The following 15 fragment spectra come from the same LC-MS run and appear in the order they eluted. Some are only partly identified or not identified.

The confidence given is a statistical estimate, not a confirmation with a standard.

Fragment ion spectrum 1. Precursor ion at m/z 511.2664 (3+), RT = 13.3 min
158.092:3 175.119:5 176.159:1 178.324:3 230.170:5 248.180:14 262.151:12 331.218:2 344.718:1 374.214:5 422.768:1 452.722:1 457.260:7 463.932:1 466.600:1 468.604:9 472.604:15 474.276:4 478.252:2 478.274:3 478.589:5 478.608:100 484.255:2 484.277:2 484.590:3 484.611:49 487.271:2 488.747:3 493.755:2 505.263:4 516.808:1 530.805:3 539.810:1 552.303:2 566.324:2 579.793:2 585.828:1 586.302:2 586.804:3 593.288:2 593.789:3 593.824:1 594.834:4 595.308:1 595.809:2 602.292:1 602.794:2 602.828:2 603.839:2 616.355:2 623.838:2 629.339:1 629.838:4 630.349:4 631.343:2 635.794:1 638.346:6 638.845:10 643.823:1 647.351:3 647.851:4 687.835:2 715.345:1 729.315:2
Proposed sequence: (+229.16)-TS(+79.97)SK(+229.16)SEAGAR, probability 50%; or (+229.16)-TSS(+79.97)K(+229.16)SEAGAR, probability 45%
Labelled peaks under the best match: 175.119 is y1, 374.214 is y4, 474.276 is y7 2+, 331.218 is b1, 579.793 is b6 2+, 643.823 is b8 2+, 158.092 is y1-NH3, 552.303 is y9-H3PO4 2+, 487.271 is b3-H3PO4, 422.768 is b4-H3PO4 2+, 530.805 is b6-H3PO4 2+, 566.324 is b7-H3PO4 2+, 594.834 is b8-H3PO4 2+, 630.349 is b9-H3PO4 2+, 478.608 is precursor-H3PO4 3+, 505.263 is precursor-H2O 3+, 230.170 is cleaved tag

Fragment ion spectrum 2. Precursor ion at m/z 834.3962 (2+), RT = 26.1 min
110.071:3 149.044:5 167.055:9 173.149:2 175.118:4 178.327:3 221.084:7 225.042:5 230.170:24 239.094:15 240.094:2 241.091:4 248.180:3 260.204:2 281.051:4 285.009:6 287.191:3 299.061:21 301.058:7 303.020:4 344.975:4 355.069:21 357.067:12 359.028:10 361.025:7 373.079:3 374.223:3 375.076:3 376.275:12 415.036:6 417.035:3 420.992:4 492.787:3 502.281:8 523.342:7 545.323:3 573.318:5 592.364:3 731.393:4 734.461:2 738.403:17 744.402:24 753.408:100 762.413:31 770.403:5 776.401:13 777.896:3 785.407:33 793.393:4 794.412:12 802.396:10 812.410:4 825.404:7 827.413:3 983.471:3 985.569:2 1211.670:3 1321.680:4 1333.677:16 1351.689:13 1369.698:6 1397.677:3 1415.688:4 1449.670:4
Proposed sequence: (+229.16)-GSQAGGGM(+15.99)SS(+79.97)FK(+229.16), probability 60%; or (+229.16)-GSQAGGGM(+15.99)S(+79.97)SFK(+229.16), probability 30%
Labelled peaks under the best match: 376.275 is y1, 523.342 is y2, 287.191 is b1, 374.223 is b2, 502.281 is b3, 573.318 is b4, 592.364 is y3-H3PO4, 545.323 is a4, 785.407 is precursor-H3PO4 2+, 802.396 is precursor-CH4SO 2+, 230.170 is cleaved tag

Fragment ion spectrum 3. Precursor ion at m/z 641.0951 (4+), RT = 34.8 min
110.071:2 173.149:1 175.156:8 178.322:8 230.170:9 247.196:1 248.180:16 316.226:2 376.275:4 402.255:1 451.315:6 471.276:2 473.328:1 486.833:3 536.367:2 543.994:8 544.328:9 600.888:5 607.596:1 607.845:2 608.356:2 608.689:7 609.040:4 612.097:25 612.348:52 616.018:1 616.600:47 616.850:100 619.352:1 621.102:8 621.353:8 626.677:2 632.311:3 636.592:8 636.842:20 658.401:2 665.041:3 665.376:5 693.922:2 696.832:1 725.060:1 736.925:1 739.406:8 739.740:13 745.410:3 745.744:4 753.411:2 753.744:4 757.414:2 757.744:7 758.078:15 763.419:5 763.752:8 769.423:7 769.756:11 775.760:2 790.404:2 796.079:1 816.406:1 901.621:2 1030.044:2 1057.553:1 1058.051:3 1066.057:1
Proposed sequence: (+229.16)-TAS(+79.97)FSESRADEVAPAK(+229.16)K(+229.16), probability 50%; or (+229.16)-TASFS(+79.97)ESRADEVAPAK(+229.16)K(+229.16), probability 30%; or (+229.16)-TASFSES(+79.97)RADEVAPAK(+229.16)K(+229.16), probability 20%
Labelled peaks under the best match: 376.275 is y1, 901.621 is y4, 451.315 is y4 2+, 486.833 is y5 2+, 536.367 is y6 2+, 600.888 is y7 2+, 658.401 is y8 2+, 693.922 is y9 2+, 543.994 is y11 3+, 616.018 is y13 3+, 665.041 is y14 3+, 402.255 is b2, 471.276 is b3-H3PO4, 632.311 is b10-H3PO4 2+, 696.832 is b11-H3PO4 2+, 616.600 is precursor-H3PO4 4+, 636.592 is precursor-H2O 4+, 636.842 is precursor-NH3 4+, 230.170 is cleaved tag, 544.328 is y11 3+ iso1, 616.850 is precursor-H3PO4 4+ iso1, 665.376 is y14 3+ iso1

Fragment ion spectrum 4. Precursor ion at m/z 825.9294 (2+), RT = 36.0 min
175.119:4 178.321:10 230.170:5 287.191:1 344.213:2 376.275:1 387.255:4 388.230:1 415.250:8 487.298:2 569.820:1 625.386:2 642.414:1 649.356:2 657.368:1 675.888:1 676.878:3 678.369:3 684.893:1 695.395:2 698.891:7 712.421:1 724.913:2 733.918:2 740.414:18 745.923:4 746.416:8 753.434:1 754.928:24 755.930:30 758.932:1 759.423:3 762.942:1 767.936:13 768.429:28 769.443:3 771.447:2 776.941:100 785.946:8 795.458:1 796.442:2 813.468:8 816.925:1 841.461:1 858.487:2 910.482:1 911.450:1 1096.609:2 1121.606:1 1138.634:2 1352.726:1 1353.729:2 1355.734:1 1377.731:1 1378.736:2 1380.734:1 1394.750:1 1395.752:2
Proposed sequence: (+229.16)-GGAPLDTS(+79.97)RVNVR, probability 98%
Molecular formula: C63[13C]4H117N21[15N]O24P
Labelled peaks: 175.119 is y1, 388.230 is y3, 487.298 is y4, 911.450 is y7, 287.191 is b1, 344.213 is b2, 415.250 is b3, 625.386 is b5, 740.414 is b6, 841.461 is b7, 712.421 is y6-H3PO4, 813.468 is y7-H3PO4, 1138.634 is y10-H3PO4, 569.820 is y10-H3PO4 2+, 910.482 is b8-H3PO4, 387.255 is a3, 776.941 is precursor-H3PO4 2+, 816.925 is precursor-H2O 2+, 230.170 is cleaved tag

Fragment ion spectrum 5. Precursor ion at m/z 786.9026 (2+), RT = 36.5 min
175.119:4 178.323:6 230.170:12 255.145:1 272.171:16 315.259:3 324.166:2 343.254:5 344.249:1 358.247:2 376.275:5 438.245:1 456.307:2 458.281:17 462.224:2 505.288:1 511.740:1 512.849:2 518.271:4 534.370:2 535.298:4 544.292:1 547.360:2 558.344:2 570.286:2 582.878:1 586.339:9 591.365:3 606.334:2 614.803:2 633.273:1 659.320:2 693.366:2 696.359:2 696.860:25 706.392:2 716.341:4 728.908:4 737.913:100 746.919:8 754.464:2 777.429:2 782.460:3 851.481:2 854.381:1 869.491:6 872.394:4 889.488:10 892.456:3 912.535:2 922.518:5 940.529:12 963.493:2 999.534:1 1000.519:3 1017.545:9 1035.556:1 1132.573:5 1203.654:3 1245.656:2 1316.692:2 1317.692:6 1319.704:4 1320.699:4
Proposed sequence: (+229.16)-LDQPVSAPPS(+79.97)PR, probability 99%
Molecular formula: C63[13C]4H111N17[15N]O23P
Labelled peaks: 175.119 is y1, 272.171 is y2, 633.273 is y5, 343.254 is b1, 458.281 is b2, 586.339 is b3, 782.460 is b5, 869.491 is b6, 940.529 is b7, 255.145 is y2-NH3, 438.245 is y4-H3PO4, 535.298 is y5-H3PO4, 606.334 is y6-H3PO4, 693.366 is y7-H3PO4, 872.394 is y8-H2O, 889.488 is y9-H3PO4, 1017.545 is y10-H3PO4, 1132.573 is y11-H3PO4, 851.481 is b6-H2O, 922.518 is b7-H2O, 1203.654 is b10-H3PO4, 315.259 is a1, 558.344 is a3, 754.464 is a5, 912.535 is a7, 737.913 is precursor-H3PO4 2+, 230.170 is cleaved tag

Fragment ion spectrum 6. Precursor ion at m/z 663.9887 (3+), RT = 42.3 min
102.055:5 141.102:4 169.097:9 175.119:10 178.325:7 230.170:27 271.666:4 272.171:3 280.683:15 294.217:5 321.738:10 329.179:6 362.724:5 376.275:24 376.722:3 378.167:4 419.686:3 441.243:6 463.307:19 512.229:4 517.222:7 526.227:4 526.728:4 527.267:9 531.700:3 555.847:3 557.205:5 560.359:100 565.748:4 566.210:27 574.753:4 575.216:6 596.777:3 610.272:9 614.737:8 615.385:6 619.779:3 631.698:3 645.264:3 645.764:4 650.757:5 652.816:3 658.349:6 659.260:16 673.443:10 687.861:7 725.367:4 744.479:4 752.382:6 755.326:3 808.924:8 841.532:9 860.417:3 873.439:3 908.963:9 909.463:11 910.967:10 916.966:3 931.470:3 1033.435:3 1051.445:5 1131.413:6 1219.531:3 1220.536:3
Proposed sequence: (+229.16)-RS(+79.97)SDTC(+45.99)GSPALPSK(+229.16), probability 50%; or (+229.16)-RSS(+79.97)DTC(+45.99)GSPALPSK(+229.16), probability 45%
Labelled peaks under the best match: 376.275 is y1, 463.307 is y2, 560.359 is y3, 280.683 is y3 2+, 673.443 is y4, 744.479 is y5, 841.532 is y6, 755.326 is b4, 378.167 is b4 2+, 531.700 is b7 2+, 575.216 is b8 2+, 659.260 is b10 2+, 272.171 is y3-NH3 2+, 271.666 is b3-H3PO4 2+, 329.179 is b4-H3PO4 2+, 419.686 is b5-H2O 2+, 1051.445 is b8-H3PO4, 1131.413 is b8-H2O, 526.227 is b8-H3PO4 2+, 566.210 is b8-H2O 2+, 574.753 is b9-H3PO4 2+, 614.737 is b9-H2O 2+, 1219.531 is b10-H3PO4, 610.272 is b10-H3PO4 2+, 141.102 is int PA-CO, 169.097 is int PA, 230.170 is cleaved tag, 526.728 is b8-H3PO4 2+ iso1, 1220.536 is b10-H3PO4 iso1

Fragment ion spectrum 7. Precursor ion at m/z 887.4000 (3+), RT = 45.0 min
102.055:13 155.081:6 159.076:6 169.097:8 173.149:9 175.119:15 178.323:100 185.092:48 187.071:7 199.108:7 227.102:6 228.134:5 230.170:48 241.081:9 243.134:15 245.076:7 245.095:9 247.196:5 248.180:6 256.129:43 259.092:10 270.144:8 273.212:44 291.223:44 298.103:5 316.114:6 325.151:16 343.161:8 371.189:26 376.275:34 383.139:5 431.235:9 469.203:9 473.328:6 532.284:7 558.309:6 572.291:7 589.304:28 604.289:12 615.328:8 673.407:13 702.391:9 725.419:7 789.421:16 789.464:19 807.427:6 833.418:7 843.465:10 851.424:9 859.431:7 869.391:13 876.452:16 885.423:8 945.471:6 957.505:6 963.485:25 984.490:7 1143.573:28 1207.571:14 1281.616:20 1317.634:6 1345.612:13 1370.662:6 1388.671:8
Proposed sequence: (+42.01)-AAASSGPASLSSVASS(+79.97)PM(+15.99)SSSLGTAGQR, probability 40%; or (+42.01)-AAASSGPAS(+79.97)LSSVASSPM(+15.99)SSSLGTAGQR, probability 10%; or (+42.01)-AAASSGPASLS(+79.97)SVASSPM(+15.99)SSSLGTAGQR, probability 10%; or (+42.01)-AAASSGPASLSSVAS(+79.97)SPM(+15.99)SSSLGTAGQR, probability 10%; or something else, probability 30%
Labelled peaks under the best match: 175.119 is y1, 431.235 is y4, 532.284 is y5, 589.304 is y6, 702.391 is y7, 789.421 is y8, 876.452 is y9, 963.485 is y10, 1207.571 is y12, 604.289 is y12 2+, 185.092 is b2, 256.129 is b3, 343.161 is b4, 859.431 is y9-NH3, 945.471 is y10-H2O, 1143.573 is y12-CH4SO, 572.291 is y12-CH4SO 2+, 325.151 is b4-H2O, 469.203 is b6-H2O, 228.134 is a3

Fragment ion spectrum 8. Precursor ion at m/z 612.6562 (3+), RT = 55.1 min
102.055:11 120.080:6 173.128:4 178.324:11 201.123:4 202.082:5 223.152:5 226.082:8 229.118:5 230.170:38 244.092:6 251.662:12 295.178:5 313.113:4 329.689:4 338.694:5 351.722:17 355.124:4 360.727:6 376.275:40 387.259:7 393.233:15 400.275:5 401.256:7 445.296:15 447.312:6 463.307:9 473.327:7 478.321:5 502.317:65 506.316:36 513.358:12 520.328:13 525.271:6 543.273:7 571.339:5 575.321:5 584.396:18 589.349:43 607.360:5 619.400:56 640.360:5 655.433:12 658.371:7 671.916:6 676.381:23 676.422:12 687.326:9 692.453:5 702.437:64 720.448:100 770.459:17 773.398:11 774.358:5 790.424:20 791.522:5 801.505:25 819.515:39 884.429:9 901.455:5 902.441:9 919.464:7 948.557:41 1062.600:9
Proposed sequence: (+229.16)-YILTVENSSGS(+79.97)K(+229.16), probability 85%; or (+229.16)-YILTVENSS(+79.97)GSK(+229.16), probability 15%
Molecular formula: C72[13C]8H133N16[15N]2O28P
Labelled peaks under the best match: 376.275 is y1, 543.273 is y2, 687.326 is y4, 774.358 is y5, 393.233 is b1, 506.316 is b2, 619.400 is b3, 720.448 is b4, 819.515 is b5, 948.557 is b6, 1062.600 is b7, 445.296 is y2-H3PO4, 223.152 is y2-H3PO4 2+, 502.317 is y3-H3PO4, 251.662 is y3-H3PO4 2+, 589.349 is y4-H3PO4, 295.178 is y4-H3PO4 2+, 676.381 is y5-H3PO4, 338.694 is y5-H3PO4 2+, 790.424 is y6-H3PO4, 919.464 is y7-H3PO4, 702.437 is b4-H2O, 801.505 is b5-H2O, 478.321 is a2, 692.453 is a4, 791.522 is a5, 173.128 is int TV-CO, 201.123 is int TV, 202.082 is int NS, 226.082 is int EN-H2O, 229.118 is int VE, 244.092 is int EN, 102.055 is Imm-E, 230.170 is cleaved tag

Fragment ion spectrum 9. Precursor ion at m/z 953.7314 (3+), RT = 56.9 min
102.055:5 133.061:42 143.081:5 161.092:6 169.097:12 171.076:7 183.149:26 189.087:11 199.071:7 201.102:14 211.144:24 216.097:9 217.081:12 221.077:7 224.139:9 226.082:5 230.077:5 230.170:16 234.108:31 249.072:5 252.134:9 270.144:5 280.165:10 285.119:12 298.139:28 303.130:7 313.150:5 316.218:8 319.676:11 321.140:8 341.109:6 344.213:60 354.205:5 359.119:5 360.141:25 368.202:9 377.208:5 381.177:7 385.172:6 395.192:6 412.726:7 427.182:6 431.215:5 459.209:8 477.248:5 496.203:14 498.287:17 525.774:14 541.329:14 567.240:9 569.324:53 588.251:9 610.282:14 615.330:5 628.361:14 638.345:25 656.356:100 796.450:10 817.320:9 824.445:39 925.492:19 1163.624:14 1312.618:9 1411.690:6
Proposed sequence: (+229.16)-NPGASPAEPLC(+45.99)VENDSSS(+79.97)LEDASTN, probability 30%; or (+229.16)-NPGASPAEPLC(+45.99)VENDS(+79.97)SSLEDASTN, probability 30%; or (+229.16)-NPGASPAEPLC(+45.99)VENDSS(+79.97)SLEDASTN, probability 25%; or something else, probability 15%
Labelled peaks under the best match: 133.061 is y1, 234.108 is y2, 321.140 is y3, 344.213 is b1, 498.287 is b3, 569.324 is b4, 656.356 is b5, 824.445 is b7, 1163.624 is b10, 1312.618 is b11, 1411.690 is b12, 216.097 is y2-H2O, 217.081 is y2-NH3, 303.130 is y3-H2O, 638.345 is b5-H2O, 316.218 is a1, 541.329 is a4, 628.361 is a5, 796.450 is a7, 161.092 is int ST-CO, 169.097 is int PA, 171.076 is int ST-H2O, 183.149 is int PL-CO, 189.087 is int ST, 211.144 is int PL, 221.077 is int C(+45.99)V-CO, 230.077 is int ND, 249.072 is int C(+45.99)V, 298.139 is int PAE, 313.150 is int PGAS, 341.109 is int END-H2O, 359.119 is int END, 360.141 is int PLC(+45.99), 385.172 is int SPAE, 395.192 is int PAEP, 459.209 is int PLC(+45.99)V, 588.251 is int PLC(+45.99)VE, 102.055 is Imm-E, 230.170 is cleaved tag

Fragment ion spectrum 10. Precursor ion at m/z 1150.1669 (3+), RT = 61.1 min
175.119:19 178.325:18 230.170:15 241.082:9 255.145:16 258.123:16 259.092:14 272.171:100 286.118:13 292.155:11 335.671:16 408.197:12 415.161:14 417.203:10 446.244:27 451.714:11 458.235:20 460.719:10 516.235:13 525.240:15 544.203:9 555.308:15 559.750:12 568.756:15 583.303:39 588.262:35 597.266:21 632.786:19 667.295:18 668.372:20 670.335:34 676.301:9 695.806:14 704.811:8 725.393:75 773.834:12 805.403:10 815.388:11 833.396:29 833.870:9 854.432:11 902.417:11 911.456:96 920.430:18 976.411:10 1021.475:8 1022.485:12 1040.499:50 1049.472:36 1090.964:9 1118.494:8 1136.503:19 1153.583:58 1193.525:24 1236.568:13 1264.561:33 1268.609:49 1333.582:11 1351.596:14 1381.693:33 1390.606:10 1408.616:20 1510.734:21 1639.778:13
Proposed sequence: (+229.16)-SEHSYSESGASGSS(+79.97)FEELDLEGEGPLGEPR, probability 50%; or (+229.16)-SEHSYSESGASGS(+79.97)SFEELDLEGEGPLGEPR, probability 45%
Labelled peaks under the best match: 175.119 is y1, 272.171 is y2, 458.235 is y4, 668.372 is y6, 725.393 is y7, 854.432 is y8, 911.456 is y9, 1040.499 is y10, 1153.583 is y11, 1268.609 is y12, 1381.693 is y13, 1510.734 is y14, 1639.778 is y15, 446.244 is b2, 583.303 is b3, 292.155 is b3 2+, 670.335 is b4, 335.671 is b4 2+, 833.396 is b5, 417.203 is b5 2+, 920.430 is b6, 460.719 is b6 2+, 1049.472 is b7, 525.240 is b7 2+, 1136.503 is b8, 568.756 is b8 2+, 1193.525 is b9, 597.266 is b9 2+, 1264.561 is b10, 632.786 is b10 2+, 1351.596 is b11, 676.301 is b11 2+, 1408.616 is b12, 704.811 is b12 2+, 255.145 is y2-NH3, 1022.485 is y10-H2O, 815.388 is b5-H2O, 408.197 is b5-H2O 2+, 902.417 is b6-H2O, 451.714 is b6-H2O 2+, 516.235 is b7-H2O 2+, 1118.494 is b8-H2O, 559.750 is b8-H2O 2+, 588.262 is b9-H2O 2+, 1333.582 is b11-H2O, 667.295 is b11-H2O 2+, 1390.606 is b12-H2O, 695.806 is b12-H2O 2+, 555.308 is a3, 805.403 is a5, 1021.475 is a7, 1236.568 is a10, 241.082 is int EE-H2O, 259.092 is int EE, 230.170 is cleaved tag

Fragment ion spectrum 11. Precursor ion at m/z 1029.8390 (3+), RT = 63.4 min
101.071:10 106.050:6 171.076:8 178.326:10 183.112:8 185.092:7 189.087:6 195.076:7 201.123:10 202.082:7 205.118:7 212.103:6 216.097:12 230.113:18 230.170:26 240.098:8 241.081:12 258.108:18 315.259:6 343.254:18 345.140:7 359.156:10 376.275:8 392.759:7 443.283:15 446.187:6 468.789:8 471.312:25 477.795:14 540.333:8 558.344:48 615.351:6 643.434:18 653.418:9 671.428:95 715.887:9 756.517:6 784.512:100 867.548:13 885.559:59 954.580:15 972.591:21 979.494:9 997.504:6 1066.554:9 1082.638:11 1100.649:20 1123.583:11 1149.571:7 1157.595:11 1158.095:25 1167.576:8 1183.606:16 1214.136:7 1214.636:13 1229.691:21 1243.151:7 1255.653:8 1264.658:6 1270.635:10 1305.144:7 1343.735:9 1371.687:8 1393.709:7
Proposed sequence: (+229.16)-LQSLLTSQENSSTTSPARNS(+79.97)LTQEVS, probability 65%; or (+229.16)-LQSLLTSQENSSTTS(+79.97)PARNSLTQEVS, probability 30%
Labelled peaks under the best match: 106.050 is y1, 205.118 is y2, 343.254 is b1, 471.312 is b2, 558.344 is b3, 671.428 is b4, 784.512 is b5, 885.559 is b6, 972.591 is b7, 1100.649 is b8, 1229.691 is b9, 1343.735 is b10, 1183.606 is y11-H3PO4, 1270.635 is y12-H3PO4, 1371.687 is y13-H3PO4, 540.333 is b3-H2O, 653.418 is b4-H2O, 867.548 is b6-H2O, 954.580 is b7-H2O, 1082.638 is b8-H2O, 1157.595 is b20-H3PO4 2+, 1214.136 is b21-H3PO4 2+, 1264.658 is b22-H3PO4 2+, 1305.144 is b22-NH3 2+, 315.259 is a1, 643.434 is a4, 756.517 is a5, 171.076 is int TS-H2O, 183.112 is int SL-H2O, 185.092 is int SP, 189.087 is int TS, 201.123 is int SL, 202.082 is int NS, 212.103 is int TQ-H2O, 216.097 is int QS, 230.113 is int TQ, 240.098 is int QE-H2O, 258.108 is int QE, 345.140 is int SQE, 359.156 is int TQE, 446.187 is int TSQE, 101.071 is Imm-Q, 230.170 is cleaved tag, 1158.095 is b20-H3PO4 2+ iso1, 1214.636 is b21-H3PO4 2+ iso1

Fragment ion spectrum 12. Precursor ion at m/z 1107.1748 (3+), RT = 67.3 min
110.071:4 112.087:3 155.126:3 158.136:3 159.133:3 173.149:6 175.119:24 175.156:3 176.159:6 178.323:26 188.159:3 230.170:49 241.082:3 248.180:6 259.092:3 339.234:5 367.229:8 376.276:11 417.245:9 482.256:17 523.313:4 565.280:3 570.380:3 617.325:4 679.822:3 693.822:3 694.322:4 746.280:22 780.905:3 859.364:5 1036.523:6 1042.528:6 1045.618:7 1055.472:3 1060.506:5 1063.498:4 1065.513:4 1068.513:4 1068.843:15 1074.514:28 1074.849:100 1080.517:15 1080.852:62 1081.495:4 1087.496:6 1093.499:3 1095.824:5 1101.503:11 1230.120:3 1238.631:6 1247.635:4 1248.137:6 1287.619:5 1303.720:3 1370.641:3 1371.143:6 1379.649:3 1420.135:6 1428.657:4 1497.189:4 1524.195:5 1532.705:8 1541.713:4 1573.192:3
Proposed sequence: (+229.16)-HDC(+45.99)DLLREQY(+79.97)EEEMEAK(+229.16)AELQR, probability 60%; or something else, probability 40%
Labelled peaks: 175.119 is y1, 1287.619 is y18 2+, 367.229 is b1, 482.256 is b2, 746.280 is b4, 859.364 is b5, 1087.496 is y15-H2O 2+, 339.234 is a1, 1074.514 is precursor-H3PO4 3+, 1101.503 is precursor-NH3 3+, 110.071 is Imm-H, 112.087 is Imm-R-NH3, 230.170 is cleaved tag, 1074.849 is precursor-H3PO4 3+ iso1

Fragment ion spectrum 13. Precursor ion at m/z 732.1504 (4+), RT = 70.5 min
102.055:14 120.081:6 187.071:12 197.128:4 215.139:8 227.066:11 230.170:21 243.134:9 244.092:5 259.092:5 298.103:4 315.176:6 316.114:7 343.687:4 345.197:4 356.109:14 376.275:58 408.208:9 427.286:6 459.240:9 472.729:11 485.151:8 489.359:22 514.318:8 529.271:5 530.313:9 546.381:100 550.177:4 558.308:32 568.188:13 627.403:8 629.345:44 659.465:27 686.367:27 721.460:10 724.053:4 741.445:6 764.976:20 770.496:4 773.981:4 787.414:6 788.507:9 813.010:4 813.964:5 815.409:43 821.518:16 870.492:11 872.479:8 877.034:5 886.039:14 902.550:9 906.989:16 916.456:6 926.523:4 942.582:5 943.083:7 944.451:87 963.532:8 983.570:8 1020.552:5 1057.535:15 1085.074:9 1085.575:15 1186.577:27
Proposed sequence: (+229.16)-DNVAGEELELSK(+229.16)S(+79.97)LNELGIK(+229.16), probability 98%
Molecular formula: C116[13C]12H217N27[15N]3O44P
Labelled peaks: 376.275 is y1, 489.359 is y2, 546.381 is y3, 659.465 is y4, 788.507 is y5, 902.550 is y6, 813.964 is y10 2+, 345.197 is b1, 459.240 is b2, 558.308 is b3, 629.345 is b4, 686.367 is b5, 815.409 is b6, 944.451 is b7, 1057.535 is b8, 1186.577 is b9, 872.479 is b12 2+, 770.496 is y5-H2O, 721.460 is y9-H3PO4 2+, 764.976 is y10-H3PO4 2+, 821.518 is y11-H3PO4 2+, 886.039 is y12-H3PO4 2+, 926.523 is y12-NH3 2+, 942.582 is y13-H3PO4 2+, 906.989 is b13-H3PO4 2+, 963.532 is b14-H3PO4 2+, 1020.552 is b15-H3PO4 2+, 1085.074 is b16-H3PO4 2+, 530.313 is a3, 787.414 is a6, 916.456 is a7, 187.071 is int GE, 215.139 is int EL-CO, 243.134 is int EL, 244.092 is int NE, 259.092 is int EE, 298.103 is int GEE-H2O, 316.114 is int GEE, 102.055 is Imm-E, 230.170 is cleaved tag, 943.083 is y13-H3PO4 2+ iso1, 1085.575 is b16-H3PO4 2+ iso1

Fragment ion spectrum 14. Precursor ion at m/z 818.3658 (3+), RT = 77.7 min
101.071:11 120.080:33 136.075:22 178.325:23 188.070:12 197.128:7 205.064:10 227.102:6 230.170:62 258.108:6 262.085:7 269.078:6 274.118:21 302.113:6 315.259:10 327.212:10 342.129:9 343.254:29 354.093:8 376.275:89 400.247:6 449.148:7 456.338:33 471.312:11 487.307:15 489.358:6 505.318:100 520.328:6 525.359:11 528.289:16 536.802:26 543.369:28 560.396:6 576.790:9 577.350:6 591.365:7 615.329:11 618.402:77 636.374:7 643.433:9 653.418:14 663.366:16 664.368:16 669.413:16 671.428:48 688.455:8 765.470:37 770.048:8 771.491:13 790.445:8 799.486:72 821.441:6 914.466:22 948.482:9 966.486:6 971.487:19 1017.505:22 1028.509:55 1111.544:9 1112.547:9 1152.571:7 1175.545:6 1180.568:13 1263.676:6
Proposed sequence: (+229.16)-LLSQQC(+45.99)S(+79.97)YM(+15.99)GGC(+45.99)FLEK(+229.16), probability 98%
Molecular formula: C96[13C]8H168N21[15N]2O32PS5
Labelled peaks: 376.275 is y1, 505.318 is y2, 618.402 is y3, 765.470 is y4, 914.466 is y5, 971.487 is y6, 1028.509 is y7, 1175.545 is y8, 343.254 is b1, 456.338 is b2, 543.369 is b3, 671.428 is b4, 799.486 is b5, 948.482 is b6, 487.307 is y2-H2O, 1111.544 is y8-CH4SO, 525.359 is b3-H2O, 653.418 is b4-H2O, 1017.505 is b7-H3PO4, 1180.568 is b8-H3PO4, 315.259 is a1, 643.433 is a4, 771.491 is a5, 205.064 is int M(+15.99)G, 262.085 is int M(+15.99)GG, 354.093 is int GC(+45.99)F, 101.071 is Imm-Q, 120.080 is Imm-F, 136.075 is Imm-Y, 230.170 is cleaved tag, 1112.547 is y8-CH4SO iso1

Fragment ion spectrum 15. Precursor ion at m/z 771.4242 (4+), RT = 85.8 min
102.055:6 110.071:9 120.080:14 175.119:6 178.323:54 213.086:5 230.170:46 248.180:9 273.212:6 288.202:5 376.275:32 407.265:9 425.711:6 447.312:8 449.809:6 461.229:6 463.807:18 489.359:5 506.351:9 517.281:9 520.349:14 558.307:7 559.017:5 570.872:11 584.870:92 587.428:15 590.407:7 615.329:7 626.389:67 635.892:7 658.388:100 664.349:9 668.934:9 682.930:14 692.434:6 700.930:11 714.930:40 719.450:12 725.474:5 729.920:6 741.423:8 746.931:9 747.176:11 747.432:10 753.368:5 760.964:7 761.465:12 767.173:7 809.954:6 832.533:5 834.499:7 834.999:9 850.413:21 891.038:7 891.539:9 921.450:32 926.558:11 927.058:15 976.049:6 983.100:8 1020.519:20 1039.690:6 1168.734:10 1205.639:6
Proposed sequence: (+229.16)-GTEFEGAVIALFHLLATRT(+79.97)DK(+229.16)VR, probability 60%; or (+229.16)-GTEFEGAVIALFHLLAT(+79.97)RTDK(+229.16)VR, probability 35%
Labelled peaks under the best match: 175.119 is y1, 741.423 is y10 2+, 809.954 is y11 2+, 517.281 is b3, 664.349 is b4, 850.413 is b6, 921.450 is b7, 1020.519 is b8, 635.892 is y9-H3PO4 2+, 692.434 is y10-H3PO4 2+, 760.964 is y11-H3PO4 2+, 834.499 is y12-H3PO4 2+, 891.038 is y13-H3PO4 2+, 926.558 is y14-H3PO4 2+, 983.100 is y15-H3PO4 2+, 746.931 is precursor-H3PO4 4+, 767.173 is precursor-NH3 4+, 753.368 is int T(+79.97)DK(+229.16)V, 102.055 is Imm-E, 110.071 is Imm-H, 120.080 is Imm-F, 230.170 is cleaved tag, 747.176 is precursor-H3PO4 4+ iso1, 747.432 is precursor-H3PO4 4+ iso2, 761.465 is y11-H3PO4 2+ iso1, 834.999 is y12-H3PO4 2+ iso1, 891.539 is y13-H3PO4 2+ iso1, 927.058 is y14-H3PO4 2+ iso1

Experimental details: Sample from Mus musculus. Recorded for this sample: strain: C57BL/6J; material: quadriceps muscle; extract: TiO2 phosphopeptide enrichment (acetyl-lysine flow-through); sex: female; mixed groups: young, aged, aged + Corylin, pooled reference. Protease used: trypsin. The experiment used Orbitrap Fusion Lumos as its mass spectrometer.